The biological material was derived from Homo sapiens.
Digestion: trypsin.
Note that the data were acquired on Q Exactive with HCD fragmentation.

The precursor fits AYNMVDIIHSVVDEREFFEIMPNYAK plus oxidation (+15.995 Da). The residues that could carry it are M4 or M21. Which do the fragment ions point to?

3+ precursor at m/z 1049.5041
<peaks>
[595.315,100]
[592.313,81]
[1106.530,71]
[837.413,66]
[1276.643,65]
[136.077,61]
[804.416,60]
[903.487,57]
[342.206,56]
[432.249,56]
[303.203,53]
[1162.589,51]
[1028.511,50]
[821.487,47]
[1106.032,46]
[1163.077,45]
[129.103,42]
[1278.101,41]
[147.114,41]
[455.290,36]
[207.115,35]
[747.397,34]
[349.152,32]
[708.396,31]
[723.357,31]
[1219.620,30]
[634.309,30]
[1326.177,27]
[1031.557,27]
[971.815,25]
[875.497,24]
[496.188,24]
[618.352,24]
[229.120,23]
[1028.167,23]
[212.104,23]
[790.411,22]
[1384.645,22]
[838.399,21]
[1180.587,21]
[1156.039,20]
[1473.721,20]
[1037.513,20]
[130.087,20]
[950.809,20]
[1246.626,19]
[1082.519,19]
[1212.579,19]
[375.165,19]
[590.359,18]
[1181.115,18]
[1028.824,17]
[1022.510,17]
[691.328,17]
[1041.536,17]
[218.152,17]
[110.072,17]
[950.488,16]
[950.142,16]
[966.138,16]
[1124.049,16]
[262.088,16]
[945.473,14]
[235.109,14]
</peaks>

Localization to M4 is in line with y13++ at 837.413, y19++ at 1162.589 and y21++ at 1276.643; localization to M21 is not. Localized to M4: AYNM[Oxidation]VDIIHSVVDEREFFEIMPNYAK.

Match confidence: 0.99
Ion assignments:
immonium H	110.072
y1-H2O	129.103
y1-NH3	130.087
immonium Y	136.077
y1	147.114
a2	207.115
y2	218.152
b2	235.109
internal-DII	342.206
b3	349.152
b4	496.188
y5	592.313
y6	723.357
y13++	837.413
y17-H2O++	1028.511
y17++	1037.513
b18-H2O++	1082.519
y18++	1106.032
y18++ isotope	1106.530
b19++	1156.039
y19++	1162.589
b20++	1212.579
y21++	1276.643
b21++	1278.101
y22++	1326.177
b13	1473.721